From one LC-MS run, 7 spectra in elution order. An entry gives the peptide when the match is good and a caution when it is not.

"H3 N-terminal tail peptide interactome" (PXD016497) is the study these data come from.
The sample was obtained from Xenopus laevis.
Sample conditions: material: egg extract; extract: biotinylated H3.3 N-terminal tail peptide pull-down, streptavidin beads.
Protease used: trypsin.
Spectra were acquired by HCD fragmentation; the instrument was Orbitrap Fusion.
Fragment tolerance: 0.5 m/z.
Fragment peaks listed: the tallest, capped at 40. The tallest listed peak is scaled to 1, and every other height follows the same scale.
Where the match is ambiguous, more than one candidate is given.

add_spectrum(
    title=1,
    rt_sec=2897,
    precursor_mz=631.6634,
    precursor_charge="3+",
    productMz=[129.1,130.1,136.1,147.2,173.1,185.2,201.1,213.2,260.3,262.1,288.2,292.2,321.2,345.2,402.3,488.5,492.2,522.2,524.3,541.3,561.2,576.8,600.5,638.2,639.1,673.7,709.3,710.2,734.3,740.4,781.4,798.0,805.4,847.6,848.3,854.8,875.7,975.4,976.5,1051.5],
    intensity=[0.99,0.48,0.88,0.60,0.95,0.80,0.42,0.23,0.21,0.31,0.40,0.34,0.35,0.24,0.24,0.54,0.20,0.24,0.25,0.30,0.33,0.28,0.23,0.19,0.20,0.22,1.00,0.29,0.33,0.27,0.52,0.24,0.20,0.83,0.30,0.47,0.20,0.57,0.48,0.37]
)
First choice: IAYQLAVEAESEQKWK
Confidence: 90%
Runners-up: none in contention
PTMs: none
Intensity explained: 33%
Backbone bonds with an ion: 5 of 15
Ions assigned: {"147.2": "y1", "805.4": "y6", "709.3": "y12++", "854.8": "y14++", "185.2": "b2", "781.4": "b14++", "129.1": "y1-H2O", "136.1": "imm. Y"}

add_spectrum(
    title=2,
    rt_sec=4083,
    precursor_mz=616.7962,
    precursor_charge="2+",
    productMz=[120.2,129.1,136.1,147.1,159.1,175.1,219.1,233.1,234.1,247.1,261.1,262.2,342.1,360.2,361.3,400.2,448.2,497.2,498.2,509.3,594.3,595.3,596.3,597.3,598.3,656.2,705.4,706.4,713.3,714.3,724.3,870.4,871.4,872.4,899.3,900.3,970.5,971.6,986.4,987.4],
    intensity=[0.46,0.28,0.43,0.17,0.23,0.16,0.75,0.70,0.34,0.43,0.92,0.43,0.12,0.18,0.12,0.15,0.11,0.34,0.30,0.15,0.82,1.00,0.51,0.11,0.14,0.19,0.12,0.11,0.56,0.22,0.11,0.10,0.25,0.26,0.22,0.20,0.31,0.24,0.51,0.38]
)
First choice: VFSWGFGGYGR
Confidence: 98%
Runners-up: none in contention
PTMs: none
Intensity explained: 37%
Backbone bonds with an ion: 6 of 10
Ions assigned: {"175.1": "y1", "509.3": "y5", "656.2": "y6", "713.3": "y7", "899.3": "y8", "986.4": "y9", "247.1": "b2", "724.3": "b6", "219.1": "a2", "120.2": "imm. F", "136.1": "imm. Y", "159.1": "imm. W", "714.3": "y7 M+1", "987.4": "y9 M+1"}

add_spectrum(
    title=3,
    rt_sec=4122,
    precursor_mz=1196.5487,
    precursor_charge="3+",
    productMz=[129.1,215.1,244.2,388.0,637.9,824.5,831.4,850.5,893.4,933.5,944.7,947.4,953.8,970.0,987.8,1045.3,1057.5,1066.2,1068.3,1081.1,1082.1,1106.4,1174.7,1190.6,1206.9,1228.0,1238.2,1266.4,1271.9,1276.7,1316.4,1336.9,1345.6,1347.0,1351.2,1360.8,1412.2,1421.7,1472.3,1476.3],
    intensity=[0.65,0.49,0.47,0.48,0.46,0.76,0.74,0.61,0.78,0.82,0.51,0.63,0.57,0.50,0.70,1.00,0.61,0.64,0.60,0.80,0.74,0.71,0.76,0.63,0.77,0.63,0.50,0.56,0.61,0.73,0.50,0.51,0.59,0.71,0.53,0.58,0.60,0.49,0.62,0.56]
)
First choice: unassigned

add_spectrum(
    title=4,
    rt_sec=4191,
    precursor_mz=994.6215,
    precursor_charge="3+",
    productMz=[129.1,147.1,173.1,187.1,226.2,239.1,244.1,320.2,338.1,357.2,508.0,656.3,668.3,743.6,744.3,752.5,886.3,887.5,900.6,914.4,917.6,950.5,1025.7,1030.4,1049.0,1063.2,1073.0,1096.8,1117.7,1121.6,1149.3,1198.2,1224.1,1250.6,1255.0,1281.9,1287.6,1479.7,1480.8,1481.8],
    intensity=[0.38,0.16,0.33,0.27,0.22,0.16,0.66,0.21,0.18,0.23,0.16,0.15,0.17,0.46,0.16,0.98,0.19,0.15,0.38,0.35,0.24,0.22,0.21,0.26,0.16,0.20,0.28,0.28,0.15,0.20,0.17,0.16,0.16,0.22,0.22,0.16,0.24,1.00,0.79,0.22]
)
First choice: unassigned

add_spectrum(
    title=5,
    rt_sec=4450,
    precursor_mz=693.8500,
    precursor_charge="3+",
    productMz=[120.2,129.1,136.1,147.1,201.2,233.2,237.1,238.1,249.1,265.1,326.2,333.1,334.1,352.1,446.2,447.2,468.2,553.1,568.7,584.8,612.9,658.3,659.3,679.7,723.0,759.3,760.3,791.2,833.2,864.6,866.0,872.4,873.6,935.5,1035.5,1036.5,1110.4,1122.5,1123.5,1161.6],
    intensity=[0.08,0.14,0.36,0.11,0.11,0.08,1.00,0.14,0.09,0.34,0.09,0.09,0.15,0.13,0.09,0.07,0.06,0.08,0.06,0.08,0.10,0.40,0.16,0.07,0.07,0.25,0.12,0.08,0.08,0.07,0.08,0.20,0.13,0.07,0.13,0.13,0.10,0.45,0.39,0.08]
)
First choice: no confident match

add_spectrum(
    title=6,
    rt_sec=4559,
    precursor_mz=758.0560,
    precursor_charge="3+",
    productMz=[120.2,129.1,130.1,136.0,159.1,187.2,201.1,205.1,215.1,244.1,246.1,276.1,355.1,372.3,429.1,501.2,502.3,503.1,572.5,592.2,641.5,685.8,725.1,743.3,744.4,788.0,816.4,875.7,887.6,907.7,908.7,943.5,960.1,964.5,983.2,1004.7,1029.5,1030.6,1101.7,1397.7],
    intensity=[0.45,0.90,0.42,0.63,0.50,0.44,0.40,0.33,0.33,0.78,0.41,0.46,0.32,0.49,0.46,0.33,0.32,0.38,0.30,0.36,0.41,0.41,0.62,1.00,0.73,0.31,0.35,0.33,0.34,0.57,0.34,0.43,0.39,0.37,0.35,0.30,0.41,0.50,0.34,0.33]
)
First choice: no confident match

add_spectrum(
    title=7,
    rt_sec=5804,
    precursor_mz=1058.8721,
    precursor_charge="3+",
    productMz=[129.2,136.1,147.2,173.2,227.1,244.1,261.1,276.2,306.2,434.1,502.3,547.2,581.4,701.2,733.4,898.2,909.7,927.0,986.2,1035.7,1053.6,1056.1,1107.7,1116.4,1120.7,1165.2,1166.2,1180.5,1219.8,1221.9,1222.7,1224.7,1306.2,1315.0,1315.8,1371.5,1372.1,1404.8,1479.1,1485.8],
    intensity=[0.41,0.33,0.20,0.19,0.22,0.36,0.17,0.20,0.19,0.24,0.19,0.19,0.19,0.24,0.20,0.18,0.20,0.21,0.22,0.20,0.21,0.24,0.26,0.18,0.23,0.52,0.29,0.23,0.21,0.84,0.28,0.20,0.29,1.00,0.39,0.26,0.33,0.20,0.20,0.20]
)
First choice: TGFQLWLDENRPSILSENAGLDESEIIK
Confidence: 90%
Runners-up: none in contention
PTMs: none
Intensity explained: 44%
Backbone bonds with an ion: 10 of 27
Ions assigned: {"147.2": "y1", "502.3": "y4", "1404.8": "y13", "986.2": "y18++", "1107.7": "y20++", "1165.2": "y21++", "1221.9": "y22++", "1315.0": "y23++", "1371.5": "y24++", "306.2": "b3", "434.1": "b4", "547.2": "b5", "733.4": "b6", "129.2": "y1-H2O"}